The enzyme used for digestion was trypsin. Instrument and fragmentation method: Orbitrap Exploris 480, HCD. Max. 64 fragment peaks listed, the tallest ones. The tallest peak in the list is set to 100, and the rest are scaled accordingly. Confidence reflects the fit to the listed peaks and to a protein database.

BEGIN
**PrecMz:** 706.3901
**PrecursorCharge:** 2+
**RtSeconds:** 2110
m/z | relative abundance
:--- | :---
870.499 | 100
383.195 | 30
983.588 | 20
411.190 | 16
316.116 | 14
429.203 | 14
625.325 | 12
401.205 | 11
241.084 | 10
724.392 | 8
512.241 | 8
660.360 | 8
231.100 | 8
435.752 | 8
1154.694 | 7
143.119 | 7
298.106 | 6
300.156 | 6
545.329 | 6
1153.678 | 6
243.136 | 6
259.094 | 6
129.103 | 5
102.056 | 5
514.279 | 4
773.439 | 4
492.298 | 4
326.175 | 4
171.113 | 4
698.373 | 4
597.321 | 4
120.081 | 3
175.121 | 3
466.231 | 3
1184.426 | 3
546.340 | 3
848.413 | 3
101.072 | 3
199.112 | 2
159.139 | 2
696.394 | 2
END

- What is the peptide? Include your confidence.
  EEGLLPLDGELVK
Certainty: very strong
Could also be: none

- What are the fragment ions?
  - y5, 545.329
- y6, 660.360
- y7, 773.439
- y8, 870.499
- y8(2+), 435.752
- y9, 983.588
- y9(2+), 492.298
- y11, 1153.678
- b2, 259.094
- b3, 316.116
- b4, 429.203
- y1-H2O, 129.103
- b2-H2O, 241.084
- b3-H2O, 298.106
- b4-H2O, 411.190
- a1, 102.056
- a2, 231.100
- a4, 401.205
- internal GL-CO, 143.119
- internal GL, 171.113
- internal EL, 243.136
- internal EGL, 300.156
- internal PLD, 326.175
- internal PLDG, 383.195
- internal PLDGE, 512.241
- internal PLDGEL, 625.325

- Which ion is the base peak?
  The peak at m/z 870.499 belongs to y8, i.e. the last 8 residues (PLDGELVK), charge 1+.

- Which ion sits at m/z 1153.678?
  For m/z 1153.678, the assignment is y11: the last 11 residues (GLLPLDGELVK), charge 1+.